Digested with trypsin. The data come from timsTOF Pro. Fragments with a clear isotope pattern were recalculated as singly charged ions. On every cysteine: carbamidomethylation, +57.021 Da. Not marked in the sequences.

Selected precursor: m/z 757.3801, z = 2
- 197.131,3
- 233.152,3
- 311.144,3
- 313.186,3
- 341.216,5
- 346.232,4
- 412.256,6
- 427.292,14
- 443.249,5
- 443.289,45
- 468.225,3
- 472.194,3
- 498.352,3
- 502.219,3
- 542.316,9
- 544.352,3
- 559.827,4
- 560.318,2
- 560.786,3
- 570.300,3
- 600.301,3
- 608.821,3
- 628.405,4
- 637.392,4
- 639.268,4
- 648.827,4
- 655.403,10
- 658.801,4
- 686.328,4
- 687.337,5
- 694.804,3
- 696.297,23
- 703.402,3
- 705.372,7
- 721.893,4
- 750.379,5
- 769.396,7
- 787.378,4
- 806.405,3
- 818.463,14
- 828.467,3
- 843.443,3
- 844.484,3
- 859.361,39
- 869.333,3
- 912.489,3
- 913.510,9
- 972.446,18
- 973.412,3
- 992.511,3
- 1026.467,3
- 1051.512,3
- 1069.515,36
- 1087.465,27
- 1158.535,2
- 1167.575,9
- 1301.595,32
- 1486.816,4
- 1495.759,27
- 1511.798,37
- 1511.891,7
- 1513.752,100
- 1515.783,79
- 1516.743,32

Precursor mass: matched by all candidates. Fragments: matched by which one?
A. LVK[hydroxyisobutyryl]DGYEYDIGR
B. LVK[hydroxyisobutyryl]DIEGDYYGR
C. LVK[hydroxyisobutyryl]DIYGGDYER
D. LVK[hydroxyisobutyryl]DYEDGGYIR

Candidate C, LVK[hydroxyisobutyryl]DIYGGDYER.

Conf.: strong, 90%
Identified fragments: 427.292 is b3+, 443.249 is int. K[hydroxyisobutyryl]DI, 542.316 is b4+, 637.392 is b5-H2O+, 639.268 is y5+, 655.403 is b5+, 696.297 is y6+, 818.463 is b6+, 859.361 is y7+, 972.446 is y8+, 1087.465 is y9+, 1301.595 is y10+, 1513.752 is precursor+